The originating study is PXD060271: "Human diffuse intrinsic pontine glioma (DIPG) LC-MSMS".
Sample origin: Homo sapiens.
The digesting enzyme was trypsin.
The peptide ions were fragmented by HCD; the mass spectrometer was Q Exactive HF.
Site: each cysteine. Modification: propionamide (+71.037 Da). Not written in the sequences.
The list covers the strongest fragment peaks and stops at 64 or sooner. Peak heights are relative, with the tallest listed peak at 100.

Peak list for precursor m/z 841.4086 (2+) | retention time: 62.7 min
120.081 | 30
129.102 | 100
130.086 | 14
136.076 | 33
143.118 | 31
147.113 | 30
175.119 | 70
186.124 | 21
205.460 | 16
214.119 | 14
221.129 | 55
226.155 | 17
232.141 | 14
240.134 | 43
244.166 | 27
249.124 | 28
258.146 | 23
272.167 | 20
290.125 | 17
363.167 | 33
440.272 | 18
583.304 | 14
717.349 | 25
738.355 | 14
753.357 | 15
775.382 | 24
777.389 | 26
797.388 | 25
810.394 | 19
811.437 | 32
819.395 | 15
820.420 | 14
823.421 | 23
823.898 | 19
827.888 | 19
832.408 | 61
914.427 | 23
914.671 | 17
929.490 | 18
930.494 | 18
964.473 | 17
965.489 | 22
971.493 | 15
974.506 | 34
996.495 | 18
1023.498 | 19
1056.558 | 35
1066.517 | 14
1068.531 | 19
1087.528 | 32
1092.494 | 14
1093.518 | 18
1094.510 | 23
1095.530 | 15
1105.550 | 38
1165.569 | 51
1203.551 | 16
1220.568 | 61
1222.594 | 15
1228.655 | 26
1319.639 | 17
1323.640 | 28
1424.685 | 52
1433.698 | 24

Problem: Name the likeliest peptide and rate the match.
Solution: TFNVDMYEEIHRK
Match confidence: confident
Not ruled out: n/a

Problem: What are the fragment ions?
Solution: immonium F at 120.081, y1-H2O at 129.102, y1-NH3 at 130.086, immonium Y at 136.076, y1 at 147.113, a2 at 221.129, b2 at 249.124, b3 at 363.167, y3 at 440.272, y11^2 at 717.349, y6 at 811.437, prec-H2O^2 at 832.408, y7 at 974.506, y8-H2O at 1087.528, y8 at 1105.550, y9-NH3 at 1203.551, y9 at 1220.568, y10 at 1319.639, y11 at 1433.698

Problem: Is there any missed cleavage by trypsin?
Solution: Yes, 1; the enzyme did not cut after R12.

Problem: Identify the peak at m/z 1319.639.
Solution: m/z 1319.639 is y10: the last 10 residues (VDMYEEIHRK), charge 1+.